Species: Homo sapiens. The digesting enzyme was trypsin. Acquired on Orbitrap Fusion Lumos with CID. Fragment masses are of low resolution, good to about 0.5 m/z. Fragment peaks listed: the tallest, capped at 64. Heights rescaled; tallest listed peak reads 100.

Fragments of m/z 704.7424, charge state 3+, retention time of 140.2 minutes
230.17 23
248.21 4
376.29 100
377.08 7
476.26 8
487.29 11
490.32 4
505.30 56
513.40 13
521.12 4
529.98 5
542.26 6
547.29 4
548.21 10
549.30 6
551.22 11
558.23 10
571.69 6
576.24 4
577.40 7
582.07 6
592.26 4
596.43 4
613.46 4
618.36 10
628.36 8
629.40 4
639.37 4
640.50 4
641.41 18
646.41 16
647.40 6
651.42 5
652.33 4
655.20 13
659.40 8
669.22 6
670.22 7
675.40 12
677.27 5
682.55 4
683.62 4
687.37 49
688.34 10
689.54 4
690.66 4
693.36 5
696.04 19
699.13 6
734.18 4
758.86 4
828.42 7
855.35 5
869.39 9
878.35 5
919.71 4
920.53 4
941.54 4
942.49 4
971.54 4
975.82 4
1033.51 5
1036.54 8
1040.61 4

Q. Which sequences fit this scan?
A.
* [+229.1629]-LFGVPLDSLLEADHK[+229.1629] (near certain, 99%)

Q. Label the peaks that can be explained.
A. [(376.29, "y1"), (490.32, "b2"), (513.40, "y2"), (547.29, "b3"), (618.36, "a4"), (628.36, "y3"), (629.40, "y3 M+1"), (646.41, "b4"), (647.40, "b4 M+1"), (828.42, "y5"), (869.39, "b14++"), (941.54, "y6"), (971.54, "b7"), (1040.61, "b8-H2O")]

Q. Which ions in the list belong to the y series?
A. y1, y2, y3, y5 and y6.

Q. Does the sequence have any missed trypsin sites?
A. None were missed.

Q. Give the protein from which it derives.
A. Rho GTPase-activating protein 40 (ARHGAP40, Q5TG30), residues 320 to 334.

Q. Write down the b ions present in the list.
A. b2, b3, b4, b7 and b14.